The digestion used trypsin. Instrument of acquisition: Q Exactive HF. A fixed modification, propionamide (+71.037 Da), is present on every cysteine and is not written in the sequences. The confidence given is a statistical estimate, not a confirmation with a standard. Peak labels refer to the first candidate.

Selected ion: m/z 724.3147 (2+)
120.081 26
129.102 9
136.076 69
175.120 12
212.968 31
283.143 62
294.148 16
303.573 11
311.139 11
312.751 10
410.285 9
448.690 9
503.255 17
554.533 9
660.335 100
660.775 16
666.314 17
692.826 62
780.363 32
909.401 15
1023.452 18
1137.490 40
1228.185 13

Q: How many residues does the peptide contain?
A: Its length is 11 residues.

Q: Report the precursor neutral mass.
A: In daltons, 1446.615, from (m/z − 1.00728) × 2.

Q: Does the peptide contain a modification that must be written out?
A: The answer is no.

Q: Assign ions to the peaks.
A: y(1) +R (175.120) | y(4) +EAQ (503.255) | y(5) +Y (666.314) | y(6) +N (780.363) | y(7) +E (909.401) | y(8) +N (1023.452) | y(9) +N (1137.490) | b(2) +YF (311.139) | a(2) (283.143) | F immonium (120.081) | Y immonium (136.076)

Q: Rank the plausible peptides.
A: YFNNENYEAQR
Certainty: 99%

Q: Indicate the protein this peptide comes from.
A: Iron-sulfur clusters transporter ABCB7, mitochondrial (ABCB7, E1BPL3), residues 345 to 355.

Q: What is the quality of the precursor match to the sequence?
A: m/z (calc) = 724.3155; error = -1.1 ppm.

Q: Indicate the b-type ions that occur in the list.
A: b2.

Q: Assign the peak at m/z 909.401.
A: m/z 909.401 is labelled y(7), which refers to the last 7 residues (ENYEAQR), charge 1+.